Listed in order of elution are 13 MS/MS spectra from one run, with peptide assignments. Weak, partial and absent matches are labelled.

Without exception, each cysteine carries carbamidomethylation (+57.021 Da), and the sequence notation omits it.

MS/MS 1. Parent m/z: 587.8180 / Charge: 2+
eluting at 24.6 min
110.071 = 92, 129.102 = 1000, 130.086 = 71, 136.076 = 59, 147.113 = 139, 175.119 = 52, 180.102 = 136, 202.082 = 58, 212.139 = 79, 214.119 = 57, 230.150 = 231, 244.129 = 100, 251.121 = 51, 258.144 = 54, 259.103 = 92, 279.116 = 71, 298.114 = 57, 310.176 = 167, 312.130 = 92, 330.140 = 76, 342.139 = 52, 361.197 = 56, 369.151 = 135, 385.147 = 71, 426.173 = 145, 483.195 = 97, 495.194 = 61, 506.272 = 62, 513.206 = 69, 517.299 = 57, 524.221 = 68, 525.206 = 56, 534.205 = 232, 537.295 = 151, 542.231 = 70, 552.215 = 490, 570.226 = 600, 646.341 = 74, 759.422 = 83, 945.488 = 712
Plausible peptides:
1. TKGEIEQLEK, very high, 99%
Ions assigned:
* 129.102 = y_1-H2O
* 945.488 = y_8
* 230.150 = b_2
* 537.295 = y_9++
* 147.113 = y_1
* 759.422 = y_6
* 212.139 = b_2-H2O
* 646.341 = y_5
* 130.086 = y_1-NH3
* 517.299 = y_4
* 258.144 = y_2-H2O

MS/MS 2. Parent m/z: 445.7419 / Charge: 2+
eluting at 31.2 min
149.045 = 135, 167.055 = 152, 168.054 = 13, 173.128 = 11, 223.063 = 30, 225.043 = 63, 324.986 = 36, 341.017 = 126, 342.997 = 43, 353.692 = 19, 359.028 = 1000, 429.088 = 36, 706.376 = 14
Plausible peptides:
1. GMLLSGGQK, low, 60%
2. anything else, low, 40%
Ions assigned: nothing assigned

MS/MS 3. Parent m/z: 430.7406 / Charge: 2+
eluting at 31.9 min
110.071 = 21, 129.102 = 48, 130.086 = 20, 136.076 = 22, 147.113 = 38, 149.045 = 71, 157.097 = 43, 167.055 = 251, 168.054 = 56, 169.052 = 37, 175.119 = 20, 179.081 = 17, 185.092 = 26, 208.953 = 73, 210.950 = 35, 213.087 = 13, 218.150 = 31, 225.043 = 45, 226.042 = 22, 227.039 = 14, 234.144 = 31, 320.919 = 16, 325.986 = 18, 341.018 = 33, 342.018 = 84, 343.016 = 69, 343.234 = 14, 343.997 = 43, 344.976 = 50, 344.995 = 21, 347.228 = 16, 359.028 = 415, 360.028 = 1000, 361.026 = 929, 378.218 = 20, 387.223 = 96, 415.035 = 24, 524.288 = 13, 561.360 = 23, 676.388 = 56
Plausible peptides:
1. SPDTLLSK, high, 90%
Ions assigned:
* 387.223 = y_7++
* 676.388 = y_6
* 129.102 = y_1-H2O
* 157.097 = a_2
* 147.113 = y_1
* 234.144 = y_2
* 185.092 = b_2
* 561.360 = y_5
* 378.218 = y_7-H2O++
* 130.086 = y_1-NH3
* 347.228 = y_3

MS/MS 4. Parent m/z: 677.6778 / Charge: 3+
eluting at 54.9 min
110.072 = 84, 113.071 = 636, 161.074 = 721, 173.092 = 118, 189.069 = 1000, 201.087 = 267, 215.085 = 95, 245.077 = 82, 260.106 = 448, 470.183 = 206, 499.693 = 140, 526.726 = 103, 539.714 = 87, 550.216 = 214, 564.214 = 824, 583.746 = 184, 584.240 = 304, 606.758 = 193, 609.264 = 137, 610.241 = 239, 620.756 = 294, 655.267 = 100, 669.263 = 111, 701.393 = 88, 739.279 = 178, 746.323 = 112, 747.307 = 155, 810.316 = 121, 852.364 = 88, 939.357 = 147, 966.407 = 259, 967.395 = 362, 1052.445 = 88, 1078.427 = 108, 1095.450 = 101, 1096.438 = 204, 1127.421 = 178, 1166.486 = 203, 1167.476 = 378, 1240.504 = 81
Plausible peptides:
1. TTGYVSQVDIHEPTQTVR, low, 60%
2. anything else, low, 40%
Ions assigned:
* 701.393 = y_6
* 110.072 = H immonium

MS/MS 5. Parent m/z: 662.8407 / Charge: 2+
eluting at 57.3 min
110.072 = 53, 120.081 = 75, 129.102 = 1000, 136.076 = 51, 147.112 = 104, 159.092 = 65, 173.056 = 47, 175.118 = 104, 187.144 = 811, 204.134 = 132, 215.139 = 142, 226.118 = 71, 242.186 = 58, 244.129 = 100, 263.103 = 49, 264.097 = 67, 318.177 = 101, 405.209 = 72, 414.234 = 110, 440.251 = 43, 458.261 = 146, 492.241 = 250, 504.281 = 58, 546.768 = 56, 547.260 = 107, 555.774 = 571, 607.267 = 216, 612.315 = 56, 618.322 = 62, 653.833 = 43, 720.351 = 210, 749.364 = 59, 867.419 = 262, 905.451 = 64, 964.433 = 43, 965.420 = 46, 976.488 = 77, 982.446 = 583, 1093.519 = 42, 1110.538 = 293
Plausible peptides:
1. TLKDFLDSSNGK, very high, 99%
Ions assigned:
* 129.102 = y_1-H2O
* 187.144 = a_2
* 982.446 = y_9
* 555.774 = y_10++
* 1110.538 = y_10
* 867.419 = y_8
* 492.241 = y_5
* 607.267 = y_6
* 720.351 = y_7
* 458.261 = b_4
* 215.139 = b_2
* 204.134 = y_2
* 547.260 = y_10-NH3++
* 147.112 = y_1
* 318.177 = y_3
* 244.129 = int(KD)
* 120.081 = F immonium
* 405.209 = y_4
* 504.281 = int(LKDF)
* 242.186 = int(LK)
* 612.315 = y_11++
* 546.768 = y_10-H2O++
* 263.103 = int(DF)
* 965.420 = y_9-NH3
* 964.433 = y_9-H2O
* 653.833 = precursor-H2O++
* 440.251 = b_4-H2O
* 1093.519 = y_10-NH3

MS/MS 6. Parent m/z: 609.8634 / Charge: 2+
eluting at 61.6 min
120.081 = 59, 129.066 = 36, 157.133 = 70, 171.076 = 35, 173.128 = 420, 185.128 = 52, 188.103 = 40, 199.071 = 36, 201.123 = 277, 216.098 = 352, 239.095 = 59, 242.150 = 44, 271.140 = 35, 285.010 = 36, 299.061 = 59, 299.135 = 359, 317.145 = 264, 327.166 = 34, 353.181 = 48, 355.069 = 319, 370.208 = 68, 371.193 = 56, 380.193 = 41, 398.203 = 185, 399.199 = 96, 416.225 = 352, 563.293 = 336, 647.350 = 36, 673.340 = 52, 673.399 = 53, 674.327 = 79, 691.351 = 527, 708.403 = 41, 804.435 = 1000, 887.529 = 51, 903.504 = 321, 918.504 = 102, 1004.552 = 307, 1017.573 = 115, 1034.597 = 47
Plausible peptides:
1. ALFTIKAVGGK[GG], high, 85%
2. anything else, very low, 15%
Ions assigned:
* 1017.573 = y_9-NH3
* 157.133 = a_2
* 120.081 = F immonium
* 673.399 = y_6
* 185.128 = b_2
* 887.529 = y_8
* 1034.597 = y_9
Apparently also in the isolation window: TNTVIQFPGSR (2+), giving b_2 216.098, b_3 317.145, y_4 416.225, y_5 563.293, y_6 691.351, y_7 804.435, y_8 903.504, y_9 1004.552

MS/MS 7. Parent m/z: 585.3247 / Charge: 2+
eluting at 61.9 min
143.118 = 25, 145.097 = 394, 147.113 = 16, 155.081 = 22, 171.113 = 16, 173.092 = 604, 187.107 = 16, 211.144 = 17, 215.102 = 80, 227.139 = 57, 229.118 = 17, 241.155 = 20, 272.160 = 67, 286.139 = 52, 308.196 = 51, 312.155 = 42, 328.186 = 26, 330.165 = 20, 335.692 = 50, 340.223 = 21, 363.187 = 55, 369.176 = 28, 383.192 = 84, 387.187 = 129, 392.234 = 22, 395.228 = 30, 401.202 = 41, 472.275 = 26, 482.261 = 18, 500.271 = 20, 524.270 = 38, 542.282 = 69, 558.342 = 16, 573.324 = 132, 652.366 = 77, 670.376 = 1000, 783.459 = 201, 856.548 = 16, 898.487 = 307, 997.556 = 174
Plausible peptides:
1. TAVDLPPLSEK, very high, 99%
Ions assigned:
* 670.376 = y_6
* 173.092 = b_2
* 145.097 = a_2
* 898.487 = y_8
* 783.459 = y_7
* 997.556 = y_9
* 573.324 = y_5
* 387.187 = b_4
* 215.102 = int(VD)
* 652.366 = y_6-H2O
* 272.160 = b_3
* 363.187 = y_3
* 286.139 = int(AVD)
* 308.196 = int(LPP)
* 335.692 = y_6++
* 312.155 = int(LSE-H2O)
* 524.270 = int(PPLSE)
* 395.228 = int(PPLS)
* 369.176 = b_4-H2O
* 328.186 = int(VDL)
* 472.275 = a_5
* 143.118 = int(AV-CO)
* 392.234 = y_7++
* 155.081 = b_2-H2O
* 330.165 = int(LSE)
* 500.271 = b_5
* 482.261 = b_5-H2O
* 211.144 = int(LP)
* 229.118 = int(DL)
* 187.107 = int(VD-CO)
* 171.113 = int(AV)
* 147.113 = y_1

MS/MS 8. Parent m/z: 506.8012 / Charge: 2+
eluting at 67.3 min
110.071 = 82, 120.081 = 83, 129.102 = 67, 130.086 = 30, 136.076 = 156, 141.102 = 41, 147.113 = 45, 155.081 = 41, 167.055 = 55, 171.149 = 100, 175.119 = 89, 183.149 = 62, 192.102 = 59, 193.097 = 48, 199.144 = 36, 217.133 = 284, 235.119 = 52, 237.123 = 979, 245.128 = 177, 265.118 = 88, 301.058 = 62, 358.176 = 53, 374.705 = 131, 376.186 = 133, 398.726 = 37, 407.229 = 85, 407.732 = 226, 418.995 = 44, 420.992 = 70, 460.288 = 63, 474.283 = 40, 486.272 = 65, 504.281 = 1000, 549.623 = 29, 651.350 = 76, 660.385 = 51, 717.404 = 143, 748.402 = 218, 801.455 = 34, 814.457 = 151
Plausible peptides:
1. VVPGSVIWR, very high, 99%
Ions assigned:
* 407.732 = y_7++
* 814.457 = y_7
* 717.404 = y_6
* 171.149 = a_2
* 175.119 = y_1
* 660.385 = y_5
* 474.283 = y_3
* 398.726 = y_7-H2O++
* 199.144 = b_2
Apparently also in the isolation window: TYPFPPYK (2+), giving y_1 147.113, b_2 265.118, y_3 407.229, y_4 504.281, y_5 651.350, y_6 748.402

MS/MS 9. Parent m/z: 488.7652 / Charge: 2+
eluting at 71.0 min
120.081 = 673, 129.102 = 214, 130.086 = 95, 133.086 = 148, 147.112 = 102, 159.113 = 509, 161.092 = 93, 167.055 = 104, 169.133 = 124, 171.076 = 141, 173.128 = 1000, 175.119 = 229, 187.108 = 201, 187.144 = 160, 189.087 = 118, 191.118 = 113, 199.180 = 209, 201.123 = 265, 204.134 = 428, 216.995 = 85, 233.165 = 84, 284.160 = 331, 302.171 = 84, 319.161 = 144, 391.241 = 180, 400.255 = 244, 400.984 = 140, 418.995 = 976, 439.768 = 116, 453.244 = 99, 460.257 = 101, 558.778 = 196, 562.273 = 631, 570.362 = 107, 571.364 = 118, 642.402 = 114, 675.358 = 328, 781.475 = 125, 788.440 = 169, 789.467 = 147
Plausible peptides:
1. STLLGSWGR, very high, 99%
Ions assigned:
* 562.273 = y_5
* 284.160 = b_3-H2O
* 675.358 = y_6
* 175.119 = y_1
* 788.440 = y_7
* 171.076 = b_2-H2O
* 189.087 = b_2
* 161.092 = a_2
* 302.171 = b_3

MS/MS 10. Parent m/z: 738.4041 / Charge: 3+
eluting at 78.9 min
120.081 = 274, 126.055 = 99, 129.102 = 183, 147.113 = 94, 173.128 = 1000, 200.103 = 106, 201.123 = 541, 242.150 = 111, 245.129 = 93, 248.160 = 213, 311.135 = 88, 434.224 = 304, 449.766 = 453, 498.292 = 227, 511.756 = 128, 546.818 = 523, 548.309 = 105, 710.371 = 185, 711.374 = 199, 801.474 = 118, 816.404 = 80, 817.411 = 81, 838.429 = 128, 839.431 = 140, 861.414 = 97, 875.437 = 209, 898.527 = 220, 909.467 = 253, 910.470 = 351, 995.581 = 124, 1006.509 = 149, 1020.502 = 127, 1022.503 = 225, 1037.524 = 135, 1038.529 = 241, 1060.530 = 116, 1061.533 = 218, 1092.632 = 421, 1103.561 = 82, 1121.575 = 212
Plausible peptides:
1. HTQPSPLNFVPPPPVPVHPR, high, 90%
Ions assigned:
* 546.818 = y_10++
* 449.766 = y_8++
* 1092.632 = y_10
* 120.081 = F immonium
* 498.292 = y_9++
* 1022.503 = b_9
* 898.527 = y_8
* 1121.575 = b_10
* 875.437 = b_8
* 511.756 = b_9++
* 995.581 = y_9
* 801.474 = y_7
* 1103.561 = b_10-H2O

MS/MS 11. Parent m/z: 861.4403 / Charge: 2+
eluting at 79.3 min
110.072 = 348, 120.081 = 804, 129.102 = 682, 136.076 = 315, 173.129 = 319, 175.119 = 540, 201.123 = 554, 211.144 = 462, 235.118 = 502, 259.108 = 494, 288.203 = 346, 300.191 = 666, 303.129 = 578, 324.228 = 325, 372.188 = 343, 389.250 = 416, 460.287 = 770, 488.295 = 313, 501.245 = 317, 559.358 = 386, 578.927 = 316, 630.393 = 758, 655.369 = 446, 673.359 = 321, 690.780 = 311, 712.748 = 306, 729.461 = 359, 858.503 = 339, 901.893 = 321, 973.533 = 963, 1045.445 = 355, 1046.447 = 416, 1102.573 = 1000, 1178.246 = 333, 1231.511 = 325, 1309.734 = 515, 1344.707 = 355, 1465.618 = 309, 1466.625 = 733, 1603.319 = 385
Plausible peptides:
1. [Acetyl]-SFTK[GG]EDEVAVATIR, very high, 99%
Ions assigned:
* 1102.573 = y_10
* 973.533 = y_9
* 120.081 = F immonium
* 460.287 = y_4
* 630.393 = y_6
* 175.119 = y_1
* 259.108 = b_2-H2O
* 389.250 = y_3
* 559.358 = y_5
* 729.461 = y_7
* 1344.707 = y_11
* 288.203 = y_2
* 372.188 = int(K[GG]E)
* 858.503 = y_8

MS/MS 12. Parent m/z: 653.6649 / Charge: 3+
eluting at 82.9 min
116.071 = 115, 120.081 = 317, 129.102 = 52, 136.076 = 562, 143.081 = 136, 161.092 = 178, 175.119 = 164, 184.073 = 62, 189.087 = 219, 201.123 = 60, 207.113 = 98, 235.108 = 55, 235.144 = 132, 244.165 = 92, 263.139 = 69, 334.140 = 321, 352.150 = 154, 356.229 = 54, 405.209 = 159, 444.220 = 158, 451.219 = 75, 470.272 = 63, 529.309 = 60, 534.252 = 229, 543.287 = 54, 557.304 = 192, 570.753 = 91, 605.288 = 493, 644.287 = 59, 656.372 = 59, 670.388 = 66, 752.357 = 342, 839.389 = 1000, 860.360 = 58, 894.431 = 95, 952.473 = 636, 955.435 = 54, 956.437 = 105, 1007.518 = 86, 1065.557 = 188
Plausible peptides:
1. STYVSNK[GG]IISFAETER, very high, 99%
Ions assigned:
* 839.389 = y_7
* 952.473 = y_8
* 136.076 = Y immonium
* 605.288 = y_5
* 752.357 = y_6
* 334.140 = b_3-H2O
* 120.081 = F immonium
* 534.252 = y_4
* 189.087 = b_2
* 557.304 = int(SNK[GG]I)
* 1065.557 = y_9
* 161.092 = a_2
* 175.119 = y_1
* 405.209 = y_3
* 444.220 = int(SNK[GG])
* 352.150 = b_3
* 235.144 = int(YV-CO)
* 207.113 = int(SF-CO)
* 894.431 = b_7
* 1007.518 = b_8
* 451.219 = b_4
* 263.139 = int(YV)
* 470.272 = int(NK[GG]I)
* 201.123 = int(IS)
* 235.108 = int(SF)
* 543.287 = int(VSNK[GG])
* 356.229 = int(K[GG]I)

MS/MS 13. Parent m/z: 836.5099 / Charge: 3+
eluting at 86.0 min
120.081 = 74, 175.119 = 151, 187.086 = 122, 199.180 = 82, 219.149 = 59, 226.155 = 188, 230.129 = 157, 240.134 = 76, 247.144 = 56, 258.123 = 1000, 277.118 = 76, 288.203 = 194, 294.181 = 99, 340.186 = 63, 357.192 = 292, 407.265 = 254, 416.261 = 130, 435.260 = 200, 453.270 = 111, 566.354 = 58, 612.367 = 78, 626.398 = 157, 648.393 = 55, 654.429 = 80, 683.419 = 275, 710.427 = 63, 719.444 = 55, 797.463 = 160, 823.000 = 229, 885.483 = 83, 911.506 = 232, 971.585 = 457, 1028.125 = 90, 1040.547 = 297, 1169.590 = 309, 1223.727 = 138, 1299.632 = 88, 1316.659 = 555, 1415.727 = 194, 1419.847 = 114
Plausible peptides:
1. EPIIIPSIPKPVPGWTKPIVIGR, high, 90%
Ions assigned:
* 971.585 = y_18++
* 823.000 = y_15++
* 435.260 = b_4-H2O
* 175.119 = y_1
* 1223.727 = y_11
* 1419.847 = y_13
* 453.270 = b_4
* 294.181 = int(PVP)
* 1028.125 = y_19++
* 654.429 = y_6
* 612.367 = y_11++
* 710.427 = y_13++
* 340.186 = b_3
* 566.354 = b_5
Apparently also in the isolation window: AWVFEENNGPLQLR (2+), giving b_2 258.123, y_2 288.203, b_3 357.192, y_3 416.261, y_5 626.398, y_6 683.419, y_7 797.463, y_8 911.506, y_9 1040.547, y_10 1169.590, y_11 1316.659, y_12 1415.727

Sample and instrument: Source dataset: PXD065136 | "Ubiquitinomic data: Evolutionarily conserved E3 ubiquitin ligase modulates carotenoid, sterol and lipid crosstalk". The material is from Phaffia rhodozyma. Experimental condition: strain: CBS 6938; material: cells; time: 12 h culture; extract: K-ε-GG ubiquitin remnant peptide enrichment. Enzyme used for proteolysis: trypsin. Tandem mass spectra were obtained on Q Exactive HF-X by means of HCD fragmentation.